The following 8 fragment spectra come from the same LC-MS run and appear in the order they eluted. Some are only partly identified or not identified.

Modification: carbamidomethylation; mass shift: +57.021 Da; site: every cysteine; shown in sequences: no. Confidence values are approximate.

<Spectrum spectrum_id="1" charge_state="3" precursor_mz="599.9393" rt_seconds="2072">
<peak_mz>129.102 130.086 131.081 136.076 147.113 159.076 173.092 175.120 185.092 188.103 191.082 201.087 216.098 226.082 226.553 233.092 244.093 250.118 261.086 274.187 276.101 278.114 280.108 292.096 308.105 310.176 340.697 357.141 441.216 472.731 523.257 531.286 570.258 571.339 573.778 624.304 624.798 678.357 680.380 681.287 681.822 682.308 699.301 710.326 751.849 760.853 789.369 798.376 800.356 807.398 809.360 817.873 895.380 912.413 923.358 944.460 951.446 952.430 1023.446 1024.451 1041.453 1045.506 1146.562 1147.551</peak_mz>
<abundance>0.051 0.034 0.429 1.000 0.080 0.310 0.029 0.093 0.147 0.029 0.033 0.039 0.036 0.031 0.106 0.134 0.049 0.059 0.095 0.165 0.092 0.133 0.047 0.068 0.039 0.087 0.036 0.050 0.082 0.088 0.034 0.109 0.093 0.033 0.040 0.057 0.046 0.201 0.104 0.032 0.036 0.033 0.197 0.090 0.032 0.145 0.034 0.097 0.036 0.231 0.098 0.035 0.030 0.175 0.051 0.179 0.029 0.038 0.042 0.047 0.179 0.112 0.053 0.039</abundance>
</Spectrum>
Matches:
1. YNTGDTTTHEFGAEVR (very high, 99%)
Labelled peaks:
131.081  int TG-CO
136.076  immonium Y
159.076  int TG
173.092  int AE-CO
175.120  y1+
188.103  int NT-CO
201.087  int AE
216.098  int NT
250.118  a2+
261.086  b2-NH3+
274.187  y2+
278.114  b2+
472.731  y8++
523.257  y9++
531.286  y5+
573.778  y10++
624.304  y11++
678.357  y6+
681.822  y12++
710.326  y13++
751.849  y14-H2O++
760.853  y14++
807.398  y7+
809.360  y15-NH3++
817.873  y15++
944.460  y8+
1045.506  y9+
1146.562  y10+

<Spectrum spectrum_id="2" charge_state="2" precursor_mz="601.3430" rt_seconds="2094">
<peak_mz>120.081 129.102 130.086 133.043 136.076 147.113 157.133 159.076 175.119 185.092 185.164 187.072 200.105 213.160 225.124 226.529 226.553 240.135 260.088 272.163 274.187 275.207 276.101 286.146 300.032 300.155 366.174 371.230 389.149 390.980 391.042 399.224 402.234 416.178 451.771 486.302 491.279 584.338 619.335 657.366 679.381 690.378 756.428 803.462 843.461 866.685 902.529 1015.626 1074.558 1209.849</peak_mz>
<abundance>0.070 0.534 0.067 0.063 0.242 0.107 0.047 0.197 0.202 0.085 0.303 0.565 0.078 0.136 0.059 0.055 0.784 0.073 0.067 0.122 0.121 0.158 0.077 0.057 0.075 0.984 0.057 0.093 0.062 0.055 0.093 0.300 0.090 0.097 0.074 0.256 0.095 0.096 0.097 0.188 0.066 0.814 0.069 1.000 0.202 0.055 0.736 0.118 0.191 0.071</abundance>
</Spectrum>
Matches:
1. GEIVIAQSEKK (very high, 99%)
Labelled peaks:
129.102  y1-H2O+
130.086  y1-NH3+
147.113  y1+
159.076  a2+
185.164  int IV-CO
187.072  b2+
200.105  int AQ
213.160  int IV
272.163  a3+
275.207  y2+
300.155  b3+
371.230  a4+
399.224  b4+
402.234  y7++
416.178  int AQSE
451.771  y8++
491.279  y4+
619.335  y5+
690.378  y6+
803.462  y7+
902.529  y8+

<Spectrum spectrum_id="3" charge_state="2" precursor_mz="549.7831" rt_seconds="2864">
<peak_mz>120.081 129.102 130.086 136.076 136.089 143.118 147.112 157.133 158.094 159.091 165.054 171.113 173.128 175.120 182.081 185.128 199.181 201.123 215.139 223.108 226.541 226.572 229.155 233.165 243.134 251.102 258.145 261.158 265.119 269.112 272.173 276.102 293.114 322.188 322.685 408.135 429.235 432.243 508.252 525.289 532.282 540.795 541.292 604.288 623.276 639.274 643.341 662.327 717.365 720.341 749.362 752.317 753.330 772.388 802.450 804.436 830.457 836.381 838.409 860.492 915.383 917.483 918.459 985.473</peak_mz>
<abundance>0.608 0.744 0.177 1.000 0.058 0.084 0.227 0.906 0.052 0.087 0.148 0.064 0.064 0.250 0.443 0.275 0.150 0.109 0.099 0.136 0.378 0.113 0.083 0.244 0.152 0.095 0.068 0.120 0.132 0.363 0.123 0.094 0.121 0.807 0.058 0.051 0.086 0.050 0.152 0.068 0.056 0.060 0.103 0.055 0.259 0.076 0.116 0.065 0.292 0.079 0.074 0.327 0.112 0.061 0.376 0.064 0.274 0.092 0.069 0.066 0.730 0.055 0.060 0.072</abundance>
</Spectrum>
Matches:
1. IFRNEGISY (very high, 98%)
Labelled peaks:
120.081  immonium F
136.076  immonium Y
182.081  y1+
233.165  a2+
251.102  y2-H2O+
258.145  int GIS
261.158  b2+
269.112  y2+
717.365  b6+
802.450  a7+
830.457  b7+
838.409  y7+
917.483  b8+
985.473  y8+

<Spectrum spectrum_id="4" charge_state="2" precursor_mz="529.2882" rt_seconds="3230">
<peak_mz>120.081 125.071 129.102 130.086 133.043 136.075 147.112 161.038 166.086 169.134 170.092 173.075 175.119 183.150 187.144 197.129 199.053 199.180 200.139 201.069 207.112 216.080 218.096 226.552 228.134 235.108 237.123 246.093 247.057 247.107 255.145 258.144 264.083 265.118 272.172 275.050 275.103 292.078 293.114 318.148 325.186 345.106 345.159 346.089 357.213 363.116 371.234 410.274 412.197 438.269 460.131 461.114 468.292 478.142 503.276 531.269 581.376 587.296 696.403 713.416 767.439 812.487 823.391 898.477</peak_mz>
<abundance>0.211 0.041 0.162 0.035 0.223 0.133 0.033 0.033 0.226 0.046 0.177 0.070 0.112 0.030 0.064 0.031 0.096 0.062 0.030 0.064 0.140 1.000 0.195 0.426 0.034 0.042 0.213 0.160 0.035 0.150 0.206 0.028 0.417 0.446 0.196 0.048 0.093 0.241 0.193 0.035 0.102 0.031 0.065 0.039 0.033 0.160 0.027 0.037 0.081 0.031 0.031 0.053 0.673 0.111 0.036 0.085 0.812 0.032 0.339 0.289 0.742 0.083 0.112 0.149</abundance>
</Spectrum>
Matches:
1. NMVPLNIEK (low, 45%)
Labelled peaks:
129.102  y1-H2O+
130.086  y1-NH3+
147.112  y1+
218.096  a2+
246.093  b2+
258.144  y2-H2O+
345.159  b3+
357.213  y6++
503.276  y4+
713.416  y6+
812.487  y7+

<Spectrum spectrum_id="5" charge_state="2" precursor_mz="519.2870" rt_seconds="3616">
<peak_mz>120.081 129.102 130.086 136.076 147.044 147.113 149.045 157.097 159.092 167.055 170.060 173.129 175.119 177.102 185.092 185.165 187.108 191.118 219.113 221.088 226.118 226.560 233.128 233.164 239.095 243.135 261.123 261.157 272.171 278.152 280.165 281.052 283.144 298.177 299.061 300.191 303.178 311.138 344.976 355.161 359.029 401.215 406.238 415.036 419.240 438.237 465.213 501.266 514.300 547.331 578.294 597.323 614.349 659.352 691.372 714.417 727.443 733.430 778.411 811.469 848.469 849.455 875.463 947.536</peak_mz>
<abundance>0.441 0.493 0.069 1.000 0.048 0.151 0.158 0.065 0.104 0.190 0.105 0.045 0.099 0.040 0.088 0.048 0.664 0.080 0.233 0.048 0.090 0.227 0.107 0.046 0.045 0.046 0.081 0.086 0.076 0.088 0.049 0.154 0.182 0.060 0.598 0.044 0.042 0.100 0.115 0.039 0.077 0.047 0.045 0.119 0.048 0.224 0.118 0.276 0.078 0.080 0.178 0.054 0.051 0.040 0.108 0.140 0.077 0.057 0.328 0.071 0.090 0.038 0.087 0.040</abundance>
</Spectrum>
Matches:
1. YFILPQEK (moderate, 70%)
Labelled peaks:
120.081  immonium F
129.102  y1-H2O+
130.086  y1-NH3+
136.076  immonium Y
147.113  y1+
283.144  a2+
311.138  b2+
355.161  int PQE
501.266  y4+
597.323  y5-NH3+
614.349  y5+

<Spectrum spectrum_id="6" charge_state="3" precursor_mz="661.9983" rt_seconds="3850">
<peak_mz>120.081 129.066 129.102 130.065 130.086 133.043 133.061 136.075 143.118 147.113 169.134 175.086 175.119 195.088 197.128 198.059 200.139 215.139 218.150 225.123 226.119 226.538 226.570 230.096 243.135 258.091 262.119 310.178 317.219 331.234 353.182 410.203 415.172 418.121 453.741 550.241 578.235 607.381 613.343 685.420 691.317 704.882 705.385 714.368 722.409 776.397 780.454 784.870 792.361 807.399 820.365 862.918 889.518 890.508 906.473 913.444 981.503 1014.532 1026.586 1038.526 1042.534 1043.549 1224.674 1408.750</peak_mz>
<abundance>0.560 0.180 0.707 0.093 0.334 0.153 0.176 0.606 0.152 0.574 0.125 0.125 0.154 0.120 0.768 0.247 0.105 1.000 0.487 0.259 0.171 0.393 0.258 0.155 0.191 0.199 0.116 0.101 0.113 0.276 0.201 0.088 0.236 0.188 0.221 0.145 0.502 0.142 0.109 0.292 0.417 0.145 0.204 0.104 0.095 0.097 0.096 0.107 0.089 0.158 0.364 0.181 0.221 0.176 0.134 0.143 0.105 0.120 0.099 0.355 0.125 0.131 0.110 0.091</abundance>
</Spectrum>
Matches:
1. EIQGEFNKGGW(+15.99)DYLLAK (moderate, 75%)
Labelled peaks:
120.081  immonium F
129.102  y1-H2O+
130.086  y1-NH3+
136.075  immonium Y
147.113  y1+
200.139  y2-H2O+
215.139  a2+
218.150  y2+
225.123  b2-H2O+
243.135  b2+
262.119  int FN
331.234  y3+
353.182  b3-H2O+
410.203  b4-H2O+
453.741  y7-H2O++
607.381  y5+
705.385  y6-NH3+
714.368  y12++
722.409  y6+
807.399  y14++
862.918  y15-NH3++
906.473  y7-H2O+
981.503  y8+
1038.526  y9+

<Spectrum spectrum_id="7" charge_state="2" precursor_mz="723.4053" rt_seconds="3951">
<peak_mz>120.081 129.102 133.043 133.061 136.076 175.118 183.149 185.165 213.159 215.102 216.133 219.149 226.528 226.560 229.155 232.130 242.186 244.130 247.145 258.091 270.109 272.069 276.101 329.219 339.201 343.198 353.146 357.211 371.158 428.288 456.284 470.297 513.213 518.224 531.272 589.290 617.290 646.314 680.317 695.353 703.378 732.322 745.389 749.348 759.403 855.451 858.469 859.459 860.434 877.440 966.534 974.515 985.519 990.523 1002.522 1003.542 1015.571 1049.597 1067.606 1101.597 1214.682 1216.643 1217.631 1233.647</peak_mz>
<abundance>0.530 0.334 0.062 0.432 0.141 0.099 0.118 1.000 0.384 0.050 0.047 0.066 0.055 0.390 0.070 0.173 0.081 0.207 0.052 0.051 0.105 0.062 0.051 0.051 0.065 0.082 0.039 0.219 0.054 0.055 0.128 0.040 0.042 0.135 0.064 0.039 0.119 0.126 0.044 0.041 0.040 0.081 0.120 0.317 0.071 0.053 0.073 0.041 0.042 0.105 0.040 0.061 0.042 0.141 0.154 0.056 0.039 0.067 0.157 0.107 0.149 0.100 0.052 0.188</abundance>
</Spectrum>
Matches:
1. VISGVLKPGDTFVN (very high, 99%)
Labelled peaks:
120.081  immonium F
133.061  y1+
185.165  a2+
213.159  b2+
215.102  y2-NH3+
219.149  int FV-CO
232.130  y2+
242.186  int LK
244.130  int SGV
247.145  int FV
270.109  int PGD
329.219  a4+
339.201  b4-H2O+
357.211  b4+
371.158  int PGDT
428.288  a5+
456.284  b5+
518.224  int PGDTF
617.290  int PGDTFV
732.322  y7-NH3+
749.348  y7+
877.440  y8+
990.523  y9+
1049.597  b11-H2O+
1067.606  b11+
1214.682  b12+
1233.647  y12+

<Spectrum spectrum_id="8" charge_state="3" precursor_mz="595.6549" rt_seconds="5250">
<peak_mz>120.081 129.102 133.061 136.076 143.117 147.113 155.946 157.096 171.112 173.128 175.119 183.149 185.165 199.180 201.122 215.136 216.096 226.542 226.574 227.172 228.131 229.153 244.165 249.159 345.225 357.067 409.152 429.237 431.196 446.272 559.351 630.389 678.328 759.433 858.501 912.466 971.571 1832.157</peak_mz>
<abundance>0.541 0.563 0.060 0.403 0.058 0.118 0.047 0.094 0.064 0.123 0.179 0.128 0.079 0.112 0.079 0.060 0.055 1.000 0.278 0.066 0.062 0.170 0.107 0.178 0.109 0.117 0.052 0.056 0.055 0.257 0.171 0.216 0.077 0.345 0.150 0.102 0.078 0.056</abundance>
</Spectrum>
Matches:
1. GVAGNGQTELVEAITGLR (very high, 99%)
Labelled peaks:
129.102  a2+
157.096  b2+
175.119  y1+
228.131  b3+
345.225  y3+
429.237  y4-NH3+
446.272  y4+
559.351  y5+
630.389  y6+
759.433  y7+
858.501  y8+
971.571  y9+

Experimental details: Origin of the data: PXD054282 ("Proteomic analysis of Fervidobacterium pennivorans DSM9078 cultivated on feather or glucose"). Sample source (organism): Fervidobacterium pennivorans DSM 9078. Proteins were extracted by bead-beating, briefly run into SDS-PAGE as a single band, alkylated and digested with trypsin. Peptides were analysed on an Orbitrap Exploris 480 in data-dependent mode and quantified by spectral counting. Sample conditions: strain: DSM 9078; genome: CP003260. Proteolysis: trypsin. For these measurements the instrument was Orbitrap Exploris 480.